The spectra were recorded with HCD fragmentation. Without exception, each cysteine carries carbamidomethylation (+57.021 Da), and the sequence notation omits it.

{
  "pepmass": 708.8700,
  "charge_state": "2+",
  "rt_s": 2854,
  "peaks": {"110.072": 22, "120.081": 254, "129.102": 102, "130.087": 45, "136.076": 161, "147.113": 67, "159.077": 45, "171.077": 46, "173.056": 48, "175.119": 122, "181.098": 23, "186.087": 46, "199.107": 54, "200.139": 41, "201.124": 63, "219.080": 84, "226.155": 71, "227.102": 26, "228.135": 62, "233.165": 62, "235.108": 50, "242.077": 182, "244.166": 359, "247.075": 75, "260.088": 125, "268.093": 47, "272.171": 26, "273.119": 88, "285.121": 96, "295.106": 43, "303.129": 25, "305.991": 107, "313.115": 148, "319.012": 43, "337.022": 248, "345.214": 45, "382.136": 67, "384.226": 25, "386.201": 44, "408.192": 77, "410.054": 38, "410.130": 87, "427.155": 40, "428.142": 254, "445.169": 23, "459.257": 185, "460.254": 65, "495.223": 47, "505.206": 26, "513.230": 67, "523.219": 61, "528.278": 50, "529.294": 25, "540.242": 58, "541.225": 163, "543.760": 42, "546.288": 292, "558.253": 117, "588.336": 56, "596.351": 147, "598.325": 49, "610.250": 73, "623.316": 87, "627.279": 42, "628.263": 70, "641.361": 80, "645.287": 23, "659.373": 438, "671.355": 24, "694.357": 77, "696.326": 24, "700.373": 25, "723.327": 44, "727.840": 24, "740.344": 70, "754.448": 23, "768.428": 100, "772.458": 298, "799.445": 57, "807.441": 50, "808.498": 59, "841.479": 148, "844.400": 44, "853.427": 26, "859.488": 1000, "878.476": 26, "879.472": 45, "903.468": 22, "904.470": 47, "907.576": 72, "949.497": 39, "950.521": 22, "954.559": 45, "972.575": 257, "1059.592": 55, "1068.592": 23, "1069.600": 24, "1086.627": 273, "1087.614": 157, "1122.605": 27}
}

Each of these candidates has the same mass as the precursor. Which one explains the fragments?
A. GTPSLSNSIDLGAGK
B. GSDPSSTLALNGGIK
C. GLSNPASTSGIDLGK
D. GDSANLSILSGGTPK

Answer D: GDSANLSILSGGTPK. b and y ion matches: 2 for A, 2 for B, 1 for C and 14 for D.

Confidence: firm
Peak labels:
y9: 859.488
y7: 659.373
y2: 244.166
y8: 772.458
y6: 546.288
y10: 972.575
b5-NH3: 428.142
y5: 459.257
b3-H2O: 242.077
b6-NH3: 541.225
b4-H2O: 313.115
y9-H2O: 841.479
b3: 260.088
b6: 558.253
y1-H2O: 129.102
internal-SAN: 273.119
y7-H2O: 641.361
y2-H2O: 226.155
b7-NH3: 628.263
y1: 147.113
internal-LS: 201.124
internal-NL: 228.135
b6-H2O: 540.242
internal-TP: 199.107
y6-H2O: 528.278
b2: 173.056
internal-AN: 186.087
y1-NH3: 130.087
y3: 345.214
y10-H2O: 954.559
internal-SA: 159.077
internal-SANL: 386.201
b7-H2O: 627.279
internal-NL-CO: 200.139
b5-H2O: 427.155
y4-H2O: 384.226
internal-SGGT: 303.129
y11-NH3: 1069.600
y14-H2O++: 671.355
b7: 645.287
internal-TP-H2O: 181.098
y8-H2O: 754.448
b5: 445.169